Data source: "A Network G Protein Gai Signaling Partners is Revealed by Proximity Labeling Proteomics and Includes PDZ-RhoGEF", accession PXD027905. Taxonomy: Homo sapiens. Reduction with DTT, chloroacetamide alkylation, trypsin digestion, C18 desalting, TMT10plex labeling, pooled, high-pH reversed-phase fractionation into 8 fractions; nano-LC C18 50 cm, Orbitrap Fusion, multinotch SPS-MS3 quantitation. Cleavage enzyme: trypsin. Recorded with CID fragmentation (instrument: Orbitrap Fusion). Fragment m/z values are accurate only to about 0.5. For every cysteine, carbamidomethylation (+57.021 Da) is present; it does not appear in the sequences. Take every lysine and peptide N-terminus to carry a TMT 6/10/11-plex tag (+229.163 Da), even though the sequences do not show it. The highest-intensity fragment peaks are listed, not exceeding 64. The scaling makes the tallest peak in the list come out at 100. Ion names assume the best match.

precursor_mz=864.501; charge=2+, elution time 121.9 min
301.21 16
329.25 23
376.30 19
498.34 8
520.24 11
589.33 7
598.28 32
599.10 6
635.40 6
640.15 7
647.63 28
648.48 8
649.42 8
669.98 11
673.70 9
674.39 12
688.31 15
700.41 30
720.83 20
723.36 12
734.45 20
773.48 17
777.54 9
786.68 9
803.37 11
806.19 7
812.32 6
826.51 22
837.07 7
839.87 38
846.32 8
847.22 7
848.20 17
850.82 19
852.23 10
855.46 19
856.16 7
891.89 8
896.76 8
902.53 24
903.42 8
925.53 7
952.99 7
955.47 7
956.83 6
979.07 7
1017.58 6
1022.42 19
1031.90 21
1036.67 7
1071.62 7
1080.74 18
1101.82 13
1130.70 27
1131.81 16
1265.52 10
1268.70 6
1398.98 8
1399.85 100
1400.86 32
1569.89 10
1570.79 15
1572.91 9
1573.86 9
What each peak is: 301.21 a1+; 329.25 b1+; 376.30 y1+; 598.28 b4+; 599.10 b4+ M+1; 674.39 y4+; 700.41 y11++; 773.48 y5+; 826.51 b6+; 855.46 precursor-H2O++; 902.53 y6+; 903.42 y6+ M+1; 955.47 b7+; 1017.58 y7+; 1036.67 b8-H2O+; 1130.70 y8+; 1131.81 y8+ M+1; 1399.85 y11+; 1400.86 y11+ M+1
Putative peptide: VPGDIDEVNALK
Posterior probability: 99%
Could also be: none close
Mods: only the fixed ones; Calculated monoisotopic mass: 1726.9871 Da; Backbone bonds with an ion: 7 of 11; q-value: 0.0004; Source protein: Rho GTPase-activating protein 39 (ARHGAP39, Q9C0H5); Residues: 933-944; Neutral mass: 1726.987 Da